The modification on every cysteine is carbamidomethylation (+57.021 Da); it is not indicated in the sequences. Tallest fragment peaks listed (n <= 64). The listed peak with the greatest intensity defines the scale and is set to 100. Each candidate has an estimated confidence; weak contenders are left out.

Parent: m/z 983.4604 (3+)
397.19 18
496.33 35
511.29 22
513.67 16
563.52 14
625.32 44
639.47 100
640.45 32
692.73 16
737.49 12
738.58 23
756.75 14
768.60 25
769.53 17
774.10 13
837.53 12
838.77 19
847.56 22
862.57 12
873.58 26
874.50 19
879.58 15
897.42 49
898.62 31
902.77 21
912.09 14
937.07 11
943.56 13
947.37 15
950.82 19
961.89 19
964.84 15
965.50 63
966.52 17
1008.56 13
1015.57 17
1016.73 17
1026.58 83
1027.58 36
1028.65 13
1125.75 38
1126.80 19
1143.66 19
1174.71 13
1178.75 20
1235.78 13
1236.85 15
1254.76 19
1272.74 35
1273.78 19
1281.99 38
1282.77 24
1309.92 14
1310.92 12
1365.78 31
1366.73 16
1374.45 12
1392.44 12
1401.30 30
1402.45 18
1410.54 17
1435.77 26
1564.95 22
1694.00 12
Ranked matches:
* VTEGTIREEQEYEEEVEEEPRPAAK as its M+1 isotope (confidence 85%)
Theoretical neutral mass: 2946.3731 Da; Matched intensity: 60%; Protein: Band 4.1-like protein 2 (EPB41L2, O43491); Protein positions: 762-786
Assignments:
| m/z | ion |
|---|---|
| 563.52 | y10²⁺ or b10-H2O²⁺ |
| 639.47 | y6 |
| 640.45 | y6 isotope |
| 692.73 | y12²⁺ |
| 768.60 | y7 |
| 774.10 | b13-H2O²⁺ |
| 838.77 | y14²⁺ or b14-H2O²⁺ |
| 847.56 | b14²⁺ |
| 873.58 | y22³⁺ |
| 879.58 | y8-H2O |
| 897.42 | y8 |
| 898.62 | y8 isotope |
| 912.09 | b15²⁺ |
| 961.89 | b16²⁺ |
| 1008.56 | y9-H2O |
| 1015.57 | b9 |
| 1026.58 | y9 |
| 1027.58 | y9 isotope |
| 1125.75 | y10 |
| 1126.80 | y10 isotope |
| 1143.66 | b10 |
| 1254.76 | y11 |
| 1272.74 | b11 |
| 1273.78 | b11 isotope |
| 1281.99 | b21²⁺ |
| 1309.92 | y22²⁺ |
| 1365.78 | b23²⁺ |
| 1374.45 | y23²⁺ |
| 1392.44 | b24-H2O²⁺ |
| 1401.30 | b24²⁺ |
| 1435.77 | b12 |
| 1564.95 | b13 |
| 1694.00 | b14 |

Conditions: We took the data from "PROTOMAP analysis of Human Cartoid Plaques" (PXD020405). The specimen is from Homo sapiens. Recorded for this sample: material: carotid atherosclerotic plaque tissue; clinical group: carotid atherosclerosis; method: SDS-PAGE in-gel tryptic digest, label-free LC-MS/MS; fraction: gel band 7. The digestion used trypsin. Method used for fragmentation: CID. Low-resolution MS/MS; allow 0.5 m/z on fragment masses.